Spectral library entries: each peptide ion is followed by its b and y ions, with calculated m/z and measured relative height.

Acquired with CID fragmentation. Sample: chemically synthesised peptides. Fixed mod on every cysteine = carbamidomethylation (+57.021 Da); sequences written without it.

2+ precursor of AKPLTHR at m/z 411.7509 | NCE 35
751.457 = 1% y6+
648.383 = 2% b6+
623.362 = 100% y5+
526.310 = 3% y4+
511.324 = 1% b5+
410.276 = 1% b4+
376.232 = 4% y6++
312.185 = 26% y5++
312.178 = 26% y2+
297.192 = 1% b3+
256.166 = 1% b5++
200.139 = 23% b2+
175.119 = 4% y1+

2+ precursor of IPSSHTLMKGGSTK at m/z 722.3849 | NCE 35
1330.678 = 1% y13+
1297.657 = 2% b13+
1233.626 = 9% y12+
1196.609 = 2% b12+
1146.594 = 4% y11+
1109.577 = 2% b11+
1059.562 = 10% y10+
1052.556 = 1% b10+
995.534 = 8% b9+
922.503 = 22% y9+
867.439 = 8% b8+
821.455 = 13% y8+
736.399 = 4% b7+
708.371 = 12% y7+
665.843 = 100% y13++
649.332 = 12% b13++
623.315 = 7% b6+
617.316 = 10% y12++
577.330 = 9% y6+
573.800 = 9% y11++
555.292 = 1% b11++
530.284 = 7% y10++
522.267 = 6% b5+
498.271 = 1% b9++
461.755 = 2% y9++
449.235 = 14% y5+
434.223 = 1% b8++
411.231 = 1% y8++
392.214 = 1% y4+
385.208 = 2% b4+
354.689 = 1% y7++
335.193 = 2% y3+
298.176 = 1% b3+
248.160 = 2% y2+
211.144 = 1% b2+

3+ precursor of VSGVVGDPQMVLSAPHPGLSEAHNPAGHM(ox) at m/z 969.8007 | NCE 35
1671.852 = 1% b17+
1638.744 = 1% y16+
1574.800 = 1% b16+
1567.707 = 1% y15+
1470.654 = 1% y14+
1437.741 = 1% b15+
1404.663 = 2% y28++
1371.674 = 1% b28++
1361.147 = 6% y27++
1340.688 = 2% b14+
1333.595 = 5% y13+
1332.636 = 4% y26++
1303.145 = 1% b27++
1283.102 = 70% y25++
1274.634 = 7% b26++
1269.651 = 3% b13+
1236.543 = 1% y12+
1233.568 = 97% y24++
1205.057 = 16% y23++
1190.589 = 2% b24++
1182.619 = 4% b12+
1179.521 = 1% y11+
1147.544 = 100% y22++
1133.568 = 3% b23++
1099.017 = 1% y21++
1069.535 = 5% b11+
1066.437 = 1% y10+
1065.038 = 1% b22++
1034.988 = 5% y20++
1029.520 = 2% b21++
979.405 = 1% y9+
921.483 = 9% b19++
919.934 = 23% y18++
863.392 = 21% y17++
850.362 = 4% y8+
839.426 = 13% b9+
836.430 = 2% b17++
819.876 = 11% y16++
784.357 = 15% y15++
779.325 = 3% y7+
735.831 = 4% y14++
667.301 = 4% y13++
642.266 = 3% y6+
614.314 = 11% b7+
533.722 = 1% y10++
528.224 = 5% y5+
499.287 = 3% b6+
490.206 = 1% y9++
442.266 = 6% b5+
431.171 = 2% y4+
360.134 = 1% y3+
343.198 = 6% b4+
303.112 = 1% y2+

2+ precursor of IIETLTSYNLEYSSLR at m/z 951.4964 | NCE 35
1727.874 = 3% b15+
1675.817 = 6% y14+
1614.790 = 2% b14+
1546.775 = 15% y13+
1527.758 = 9% b13+
1445.727 = 8% y12+
1440.726 = 14% b12+
1332.643 = 100% y11+
1277.662 = 15% b11+
1231.595 = 64% y10+
1148.620 = 15% b10+
1144.563 = 49% y9+
1035.536 = 7% b9+
981.500 = 54% y8+
921.493 = 8% b8+
867.457 = 19% y7+
838.412 = 15% y14++
773.891 = 5% y13++
758.429 = 6% b7+
754.373 = 32% y6+
723.367 = 2% y12++
671.397 = 11% b6+
666.825 = 3% y11++
625.330 = 39% y5+
616.301 = 2% y10++
570.350 = 16% b5+
491.254 = 2% y8++
462.267 = 19% y4+
457.266 = 8% b4+
375.235 = 9% y3+
356.218 = 4% b3+
288.203 = 2% y2+

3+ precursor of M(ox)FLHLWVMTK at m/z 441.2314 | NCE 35
1175.574 = 1% b9+
943.486 = 2% b7+
844.417 = 4% b6+
777.433 = 5% y6+
664.349 = 93% y5+
658.338 = 11% b5+
588.291 = 64% b9++
587.826 = 100% y9++
545.254 = 36% b4+
514.292 = 90% y8++
478.269 = 65% y4+
472.247 = 16% b7++
457.749 = 14% y7++
408.195 = 30% b3+
389.220 = 80% y6++
379.201 = 63% y3+
332.678 = 23% y5++
329.673 = 27% b5++
295.111 = 30% b2+
273.131 = 12% b4++
248.160 = 11% y2+
239.638 = 16% y4++
190.104 = 5% y3++
147.113 = 36% y1+

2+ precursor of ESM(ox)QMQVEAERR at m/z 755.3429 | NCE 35
1380.636 = 1% y11+
1335.567 = 14% b11+
1179.466 = 9% b10+
1146.568 = 2% y9+
1050.423 = 6% b9+
1018.510 = 4% y8+
979.386 = 9% b8+
887.469 = 4% y7+
850.343 = 5% b7+
759.411 = 1% y6+
690.822 = 100% y11++
668.287 = 5% b11++
647.306 = 7% y10++
623.216 = 6% b5+
573.788 = 6% y9++
531.300 = 31% y4+
509.759 = 2% y8++
492.176 = 3% b4+
444.238 = 3% y7++
380.209 = 1% y6++
364.117 = 1% b3+
331.220 = 29% y2+

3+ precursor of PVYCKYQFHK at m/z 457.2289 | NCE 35
1086.508 = 1% b8+
1010.488 = 1% y7+
850.457 = 2% y6+
811.381 = 1% b6+
722.362 = 5% y5+
648.317 = 4% b5+
636.813 = 35% y9++
612.287 = 32% b9++
587.279 = 100% y8++
559.299 = 5% y4+
543.758 = 1% b8++
520.222 = 2% b4+
505.747 = 6% y7++
470.223 = 1% b7++
431.240 = 3% y3+
425.732 = 2% y6++
406.194 = 3% b6++
361.685 = 9% y5++
360.192 = 3% b3+
324.662 = 1% b5++
284.172 = 1% y2+
216.124 = 1% y3++
197.128 = 18% b2+
147.113 = 3% y1+
142.589 = 1% y2++

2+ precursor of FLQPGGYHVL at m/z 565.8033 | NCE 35
999.505 = 1% b9+
983.531 = 1% y9+
900.436 = 1% b8+
870.447 = 10% y8+
763.377 = 1% b7+
742.388 = 100% y7+
645.336 = 3% y6+
600.314 = 1% b6+
588.314 = 1% y5+
543.293 = 2% b5+
531.293 = 2% y4+
500.256 = 7% b9++
492.269 = 1% y9++
486.271 = 3% b4+
450.722 = 1% b8++
435.727 = 15% y8++
389.218 = 35% b3+
368.229 = 2% y3+
323.171 = 3% y6++
261.160 = 15% b2+
231.170 = 1% y2+

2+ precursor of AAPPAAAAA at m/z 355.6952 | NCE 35
639.346 = 1% y8+
621.336 = 32% b8+
568.309 = 17% y7+
550.298 = 21% b7+
479.261 = 100% b6+
471.256 = 3% y6+
408.224 = 5% b5+
374.203 = 2% y5+
337.187 = 28% b4+
303.166 = 6% y4+
240.134 = 6% b3+
232.129 = 36% y3+
161.092 = 7% y2+
143.081 = 9% b2+

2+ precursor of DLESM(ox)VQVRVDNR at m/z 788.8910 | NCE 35
1402.663 = 4% b12+
1348.664 = 1% y11+
1288.620 = 100% b11+
1219.621 = 1% y10+
1173.593 = 10% b10+
1132.589 = 1% y9+
1074.525 = 5% b9+
985.554 = 1% y8+
918.424 = 2% b8+
886.485 = 1% y7+
819.355 = 1% b7+
758.427 = 23% y6+
731.378 = 90% y12++
691.297 = 3% b6+
674.836 = 6% y11++
659.358 = 9% y5+
610.314 = 21% y10++
592.228 = 1% b5+
587.300 = 58% b10++
566.798 = 18% y9++
537.766 = 2% b9++
503.257 = 5% y4+
493.281 = 2% y8++
445.193 = 3% b4+
443.746 = 2% y7++
404.189 = 4% y3+
358.161 = 1% b3+
289.162 = 76% y2+
229.118 = 1% b2+

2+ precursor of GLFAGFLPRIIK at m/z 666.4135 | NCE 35
1185.714 = 24% b11+
1161.714 = 5% y10+
1072.630 = 15% b10+
1014.646 = 27% y9+
959.546 = 7% b9+
943.609 = 78% y8+
886.587 = 33% y7+
803.445 = 1% b8+
739.519 = 43% y6+
706.392 = 15% b7+
637.903 = 3% y11++
626.435 = 100% y5+
593.361 = 21% b11++
593.308 = 21% b6+
581.361 = 41% y10++
536.819 = 7% b10++
529.382 = 3% y4+
507.827 = 27% y9++
480.277 = 10% b9++
472.308 = 9% y8++
446.240 = 9% b5+
389.218 = 7% b4+
373.281 = 4% y3+
370.263 = 1% y6++
318.181 = 20% b3+
260.197 = 3% y2+

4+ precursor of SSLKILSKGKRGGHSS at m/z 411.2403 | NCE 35
1042.662 = 1% b10+
1000.528 = 1% y10+
857.545 = 1% b8+
785.401 = 1% y8+
734.441 = 1% y14++
729.451 = 1% b7+
728.380 = 1% y7+
725.436 = 1% b14++
677.899 = 1% y13++
656.907 = 1% b13++
642.419 = 3% b6+
628.396 = 1% b12++
613.852 = 14% y12++
599.885 = 1% b11++
557.310 = 9% y11++
529.334 = 10% b5+
518.974 = 62% y15+++
512.970 = 36% b15+++
500.768 = 14% y10++
489.963 = 68% y14+++
483.960 = 100% b14+++
457.787 = 41% b9++
452.269 = 17% y13+++
444.184 = 2% y5+
438.273 = 1% b13+++
429.276 = 1% b8++
419.266 = 1% b12+++
416.250 = 1% b4+
400.259 = 2% b11+++
387.162 = 3% y4+
371.876 = 6% y11+++
364.694 = 3% y7++
334.181 = 3% y10+++
321.713 = 1% b6++
305.527 = 1% b9+++
305.170 = 1% y9+++
300.646 = 1% y6++
288.155 = 1% b3+
262.472 = 1% y8+++
243.465 = 1% y7+++
194.085 = 1% y4++
193.082 = 5% y2+
175.071 = 7% b2+

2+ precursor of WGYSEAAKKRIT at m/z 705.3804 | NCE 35
1290.695 = 1% b11+
1223.674 = 5% y11+
1177.611 = 1% b10+
1166.653 = 5% y10+
1021.510 = 14% b9+
1003.589 = 40% y9+
916.557 = 24% y8+
893.415 = 11% b8+
787.515 = 56% y7+
765.320 = 9% b7+
716.478 = 30% y6+
694.283 = 3% b6+
645.851 = 100% b11++
645.441 = 100% y5+
623.246 = 20% b5+
612.341 = 39% y11++
589.309 = 35% b10++
583.830 = 36% y10++
517.346 = 52% y4+
511.259 = 1% b9++
502.298 = 24% y9++
494.203 = 2% b4+
458.782 = 3% y8++
447.211 = 1% b8++
407.171 = 10% b3+
394.261 = 4% y7++
389.251 = 25% y3+
358.742 = 1% y6++
244.108 = 7% b2+
233.150 = 1% y2+

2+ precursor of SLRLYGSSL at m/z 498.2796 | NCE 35
864.457 = 79% b8+
795.436 = 34% y7+
777.425 = 96% b7+
690.393 = 30% b6+
639.335 = 20% y6+
633.372 = 100% b5+
526.251 = 25% y5+
470.309 = 32% b4+
432.732 = 75% b8++
398.222 = 1% y7++
389.216 = 4% b7++
363.187 = 20% y4+
357.224 = 28% b3+
317.190 = 1% b5++
306.166 = 9% y3+
219.134 = 50% y2+
201.123 = 24% b2+